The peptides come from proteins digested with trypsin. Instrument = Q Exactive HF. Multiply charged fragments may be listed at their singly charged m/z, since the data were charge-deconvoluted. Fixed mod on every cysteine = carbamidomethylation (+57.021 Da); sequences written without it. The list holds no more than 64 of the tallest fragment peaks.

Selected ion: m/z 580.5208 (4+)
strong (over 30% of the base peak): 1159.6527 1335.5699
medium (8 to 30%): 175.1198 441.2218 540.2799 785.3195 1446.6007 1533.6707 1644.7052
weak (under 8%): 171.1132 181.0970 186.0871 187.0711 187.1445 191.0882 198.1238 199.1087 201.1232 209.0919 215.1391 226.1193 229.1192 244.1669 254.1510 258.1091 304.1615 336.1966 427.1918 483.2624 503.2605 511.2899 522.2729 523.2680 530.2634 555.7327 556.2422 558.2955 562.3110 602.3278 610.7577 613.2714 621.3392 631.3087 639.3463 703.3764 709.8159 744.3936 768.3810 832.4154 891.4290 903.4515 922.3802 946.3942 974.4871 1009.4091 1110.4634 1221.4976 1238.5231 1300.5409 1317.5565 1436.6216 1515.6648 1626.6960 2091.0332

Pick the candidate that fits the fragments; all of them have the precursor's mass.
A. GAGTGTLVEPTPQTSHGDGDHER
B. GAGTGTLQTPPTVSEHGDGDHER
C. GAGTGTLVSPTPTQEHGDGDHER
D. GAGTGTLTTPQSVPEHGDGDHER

Final answer: A, GAGTGTLVEPTPQTSHGDGDHER.

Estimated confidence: very strong
Explained peaks:
1335.5699 → y(12)
1533.6707 → y(14)
441.2218 → y(3)
540.2799 → b(7)-H2O
175.1198 → y(1)
785.3195 → y(7)
1644.7052 → y(15)-H2O
922.3802 → y(8)
1317.5565 → y(12)-H2O
1110.4634 → y(10)
613.2714 → y(5)
171.1132 → internal PT-CO
1515.6648 → y(14)-H2O
639.3463 → b(8)-H2O
1009.4091 → y(9)
1436.6216 → y(13)
187.1445 → internal TL-CO
199.1087 → internal PT
1221.4976 → y(11)-NH3
226.1193 → internal PQ
304.1615 → y(2)
555.7327 → y(10)^2+
1238.5231 → y(11)
201.1232 → internal VE-CO
558.2955 → b(7)
427.1918 → b(6)-H2O
610.7577 → y(11)-H2O^2+
556.2422 → y(4)
215.1391 → internal TL
186.0871 → b(3)
229.1192 → internal VE
198.1238 → internal PQ-CO
181.0970 → internal PT-H2O
709.8159 → y(13)-H2O^2+